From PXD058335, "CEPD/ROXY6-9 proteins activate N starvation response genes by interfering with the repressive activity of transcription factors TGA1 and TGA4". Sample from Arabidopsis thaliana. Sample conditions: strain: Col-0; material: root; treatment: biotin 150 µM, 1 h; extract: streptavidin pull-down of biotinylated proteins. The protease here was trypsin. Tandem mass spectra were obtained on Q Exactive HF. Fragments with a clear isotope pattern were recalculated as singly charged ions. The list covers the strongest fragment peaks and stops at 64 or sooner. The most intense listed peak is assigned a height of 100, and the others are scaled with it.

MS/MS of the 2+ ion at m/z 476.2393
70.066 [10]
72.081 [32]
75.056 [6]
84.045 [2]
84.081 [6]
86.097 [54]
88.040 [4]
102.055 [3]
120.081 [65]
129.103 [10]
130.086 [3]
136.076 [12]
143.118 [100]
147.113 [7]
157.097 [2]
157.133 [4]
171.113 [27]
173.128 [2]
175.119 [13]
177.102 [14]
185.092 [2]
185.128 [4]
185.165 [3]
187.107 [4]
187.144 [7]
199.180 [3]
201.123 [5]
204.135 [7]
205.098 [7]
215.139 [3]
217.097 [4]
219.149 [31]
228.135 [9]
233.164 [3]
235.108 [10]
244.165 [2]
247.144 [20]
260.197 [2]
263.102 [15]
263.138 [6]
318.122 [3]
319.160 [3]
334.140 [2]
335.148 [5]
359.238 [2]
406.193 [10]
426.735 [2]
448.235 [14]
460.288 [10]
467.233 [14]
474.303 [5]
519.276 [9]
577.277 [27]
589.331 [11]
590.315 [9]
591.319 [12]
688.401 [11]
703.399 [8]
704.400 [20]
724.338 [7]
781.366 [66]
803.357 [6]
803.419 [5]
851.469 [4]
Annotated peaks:
y(1) +R 175.12
y(2) +C[+57.0215] 335.15
y(3) +I 448.24
y(4) +E 577.28
y(6) +GF 781.37
b(2) +GI 171.11
b(3) +G 228.14
y(2)-NH3 318.12
a(2) 143.12
p-H2O^2 467.23
internal GF-CO 177.10
internal GF 205.10
internal GFE 334.14
E-H2O immonium 84.05
L/I immonium 86.10
E immonium 102.06
F immonium 120.08
Best hit: GIGFEIC[+57.0215]R
Reliability: almost certain, 99%
Formula: C41H66N12O12S | Calculated mass: 950.4644 Da | Matched intensity: 54% | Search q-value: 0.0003 | Measured neutral mass: 950.464 Da | Residues whose order the peaks leave open: G1-I2